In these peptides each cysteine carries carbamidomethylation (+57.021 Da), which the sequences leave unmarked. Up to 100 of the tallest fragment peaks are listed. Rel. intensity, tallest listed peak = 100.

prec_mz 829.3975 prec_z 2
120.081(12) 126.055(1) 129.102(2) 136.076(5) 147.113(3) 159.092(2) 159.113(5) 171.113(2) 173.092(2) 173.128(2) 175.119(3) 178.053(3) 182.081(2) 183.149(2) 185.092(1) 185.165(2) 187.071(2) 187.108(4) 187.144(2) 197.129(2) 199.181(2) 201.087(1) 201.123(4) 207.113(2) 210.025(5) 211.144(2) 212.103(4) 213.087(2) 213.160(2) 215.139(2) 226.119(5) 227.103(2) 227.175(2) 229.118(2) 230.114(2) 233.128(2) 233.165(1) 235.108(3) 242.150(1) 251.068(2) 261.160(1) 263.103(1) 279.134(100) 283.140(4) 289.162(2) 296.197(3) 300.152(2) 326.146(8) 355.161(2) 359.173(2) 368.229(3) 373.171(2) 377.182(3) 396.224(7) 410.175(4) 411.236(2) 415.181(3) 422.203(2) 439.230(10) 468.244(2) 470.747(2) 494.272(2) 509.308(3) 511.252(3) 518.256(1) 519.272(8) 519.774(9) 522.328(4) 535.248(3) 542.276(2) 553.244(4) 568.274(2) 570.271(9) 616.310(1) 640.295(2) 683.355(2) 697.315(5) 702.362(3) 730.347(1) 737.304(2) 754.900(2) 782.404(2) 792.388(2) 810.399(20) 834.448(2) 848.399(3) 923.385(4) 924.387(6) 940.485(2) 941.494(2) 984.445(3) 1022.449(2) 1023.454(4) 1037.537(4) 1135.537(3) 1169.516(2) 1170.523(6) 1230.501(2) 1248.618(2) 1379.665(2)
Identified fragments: Imm-Y at 136.076 | b2+ at 171.113 | y1+ at 182.081 | y2+ at 279.134 | internal-PQG at 283.140 | b3+ at 300.152 | internal-PNN at 326.146 | internal-NLM at 359.173 | internal-PQGI at 396.224 | y3+ at 410.175 | b4+ at 415.181 | internal-IPNN at 439.230 | internal-PNNLM at 570.271 | b6+ at 640.295 | b7+ at 697.315 | a8+ at 782.404 | b8-H2O+ at 792.388 | b8+ at 810.399 | y7+ at 848.399 | b11+ at 1135.537 | b12+ at 1248.618 | b13+ at 1379.665
Best hit: IGEDPQGIPNNLMPY
Match probability: 99%
Other contenders: none in contention
Mass error: -0.8 ppm
Matched intensity: 48%
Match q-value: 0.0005
Protein match: UDP-glucose 4-epimerase (PLOB_00017702, A0ABN8NIF9)
Neutral mass: 1656.780 Da
Termini: one end was not made by the enzyme

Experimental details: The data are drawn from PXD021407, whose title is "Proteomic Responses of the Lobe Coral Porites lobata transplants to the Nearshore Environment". Organism(s): Porites lobata. Proteins were subjected to digestion with trypsin. Fragmentation by HCD; spectra measured on Q Exactive.